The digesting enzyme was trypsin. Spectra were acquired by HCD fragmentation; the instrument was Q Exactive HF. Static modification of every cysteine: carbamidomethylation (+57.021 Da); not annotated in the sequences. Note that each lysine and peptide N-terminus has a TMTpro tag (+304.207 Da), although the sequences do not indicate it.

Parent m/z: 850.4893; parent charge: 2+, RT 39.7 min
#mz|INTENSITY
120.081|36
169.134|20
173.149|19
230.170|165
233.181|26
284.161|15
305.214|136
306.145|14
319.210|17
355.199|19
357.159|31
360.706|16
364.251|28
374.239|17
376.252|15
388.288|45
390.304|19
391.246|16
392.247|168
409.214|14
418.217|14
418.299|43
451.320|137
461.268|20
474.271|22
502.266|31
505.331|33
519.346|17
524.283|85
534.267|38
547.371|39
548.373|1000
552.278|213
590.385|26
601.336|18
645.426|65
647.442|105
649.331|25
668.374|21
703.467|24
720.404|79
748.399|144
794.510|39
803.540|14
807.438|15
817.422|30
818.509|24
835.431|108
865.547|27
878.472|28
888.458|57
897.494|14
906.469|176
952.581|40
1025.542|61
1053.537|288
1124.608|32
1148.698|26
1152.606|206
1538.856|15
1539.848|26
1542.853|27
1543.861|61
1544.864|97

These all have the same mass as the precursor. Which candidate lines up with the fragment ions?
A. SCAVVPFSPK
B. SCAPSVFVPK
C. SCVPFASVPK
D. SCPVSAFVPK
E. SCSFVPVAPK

SCPVSAFVPK, candidate D. The b and y ions that match come to 6 for A, 10 for B, 10 for C, 15 for D and 6 for E.

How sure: 0.99
Fragment ions: 120.081 -> imm F | 284.161 -> int PVS | 305.214 -> intact tag | 306.145 -> int SAF | 355.199 -> int PVSA | 357.159 -> int CPV | 364.251 -> a1 | 392.247 -> b1 | 451.320 -> y1 | 502.266 -> int PVSAF | 524.283 -> a2 | 534.267 -> b2-H2O | 548.373 -> y2 | 552.278 -> b2 | 601.336 -> int PVSAFV | 647.442 -> y3 | 649.331 -> b3 | 720.404 -> a4 | 748.399 -> b4 | 794.510 -> y4 | 807.438 -> a5 | 817.422 -> b5-H2O | 835.431 -> b5 | 865.547 -> y5 | 878.472 -> a6 | 888.458 -> b6-H2O | 906.469 -> b6 | 952.581 -> y6 | 1025.542 -> a7 | 1053.537 -> b7 | 1124.608 -> a8 | 1148.698 -> y8 | 1152.606 -> b8